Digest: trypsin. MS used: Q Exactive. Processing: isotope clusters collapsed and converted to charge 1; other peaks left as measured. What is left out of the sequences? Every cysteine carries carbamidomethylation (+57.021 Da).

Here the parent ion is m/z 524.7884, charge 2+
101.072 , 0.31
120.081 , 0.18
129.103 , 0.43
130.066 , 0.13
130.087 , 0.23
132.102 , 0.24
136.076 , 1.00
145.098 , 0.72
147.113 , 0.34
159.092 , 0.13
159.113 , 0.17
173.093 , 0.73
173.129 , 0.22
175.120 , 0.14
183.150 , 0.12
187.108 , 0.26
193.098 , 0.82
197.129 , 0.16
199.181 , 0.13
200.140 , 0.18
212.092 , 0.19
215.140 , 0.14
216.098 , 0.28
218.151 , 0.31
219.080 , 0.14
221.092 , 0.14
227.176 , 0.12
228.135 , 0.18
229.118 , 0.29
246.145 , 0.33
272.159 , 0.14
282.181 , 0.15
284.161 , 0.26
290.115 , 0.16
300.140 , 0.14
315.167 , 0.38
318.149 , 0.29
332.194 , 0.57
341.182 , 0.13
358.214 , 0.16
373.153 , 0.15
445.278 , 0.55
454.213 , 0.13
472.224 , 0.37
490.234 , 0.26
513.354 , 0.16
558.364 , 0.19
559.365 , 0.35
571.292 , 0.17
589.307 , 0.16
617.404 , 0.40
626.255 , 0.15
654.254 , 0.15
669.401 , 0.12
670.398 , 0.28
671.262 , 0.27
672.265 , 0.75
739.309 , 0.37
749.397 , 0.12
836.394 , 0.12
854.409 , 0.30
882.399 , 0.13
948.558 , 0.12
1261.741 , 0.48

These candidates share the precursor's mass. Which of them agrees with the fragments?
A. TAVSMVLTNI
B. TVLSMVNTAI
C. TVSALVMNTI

A.

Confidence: 0.99
Assignments: {"132.102": "y1", "246.145": "y2", "173.093": "b2", "272.159": "b3", "490.234": "b5", "589.307": "b6", "228.135": "y2-18", "229.118": "y2-17", "341.182": "b4-18", "472.224": "b5-18", "571.292": "b6-18", "145.098": "a2", "300.140": "int(VSM-18)", "318.149": "int(VSM)"}